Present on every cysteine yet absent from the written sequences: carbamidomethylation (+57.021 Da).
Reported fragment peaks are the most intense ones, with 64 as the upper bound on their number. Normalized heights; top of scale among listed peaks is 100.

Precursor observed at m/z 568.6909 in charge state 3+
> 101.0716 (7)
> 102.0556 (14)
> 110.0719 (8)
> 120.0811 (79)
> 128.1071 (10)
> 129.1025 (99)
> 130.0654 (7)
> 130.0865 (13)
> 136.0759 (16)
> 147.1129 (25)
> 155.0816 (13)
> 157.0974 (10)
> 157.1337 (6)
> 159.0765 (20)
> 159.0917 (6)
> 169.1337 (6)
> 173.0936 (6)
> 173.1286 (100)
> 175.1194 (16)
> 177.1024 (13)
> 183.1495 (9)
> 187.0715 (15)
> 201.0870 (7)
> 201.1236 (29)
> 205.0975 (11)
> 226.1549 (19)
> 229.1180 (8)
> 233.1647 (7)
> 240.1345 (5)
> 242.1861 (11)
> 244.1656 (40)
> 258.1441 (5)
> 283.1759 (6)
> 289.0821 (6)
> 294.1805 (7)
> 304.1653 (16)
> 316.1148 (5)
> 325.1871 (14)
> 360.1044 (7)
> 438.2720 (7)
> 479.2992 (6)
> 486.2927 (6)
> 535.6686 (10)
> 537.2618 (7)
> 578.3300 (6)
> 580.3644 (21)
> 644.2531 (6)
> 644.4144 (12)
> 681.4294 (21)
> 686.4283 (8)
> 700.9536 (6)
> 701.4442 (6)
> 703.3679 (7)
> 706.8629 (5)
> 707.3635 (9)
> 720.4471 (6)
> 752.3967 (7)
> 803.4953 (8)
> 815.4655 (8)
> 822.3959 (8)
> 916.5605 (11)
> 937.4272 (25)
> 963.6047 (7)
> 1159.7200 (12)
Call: VGFLKPVGPKPINLPK (almost certain)
Modifications: none | Elemental formula: C83H138N20O18 | Explained intensity: 45% | Bonds covered: 9 of 15 | Protein's organism: Homo sapiens
Fragment ions:
- a(2), 129.1025
- Imm-F, 120.0811
- y(2), 244.1656
- y(1), 147.1129
- y(11)^2, 580.3644
- y(6), 681.4294
- y(2)-H2O, 226.1549
- b(3), 304.1653
- internal PIN, 325.1871
- y(1)-NH3, 130.0865
- y(11), 1159.7200
- y(12)^2, 644.4144
- b(2), 157.0974
- y(15)^3, 535.6686
- internal PINL, 438.2720
- y(9), 963.6047
- internal GPK, 283.1759
- y(13)^2, 700.9536
- internal PVGPK, 479.2992

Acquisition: Sample organism: Homo sapiens. Conditions of this sample: material: peripheral blood mononuclear cells; treatment: untreated control; extract: nuclear proteins; method: Q Exactive LC-MS/MS. Peptides were produced with trypsin as the protease. The experiment used HCD for fragmentation.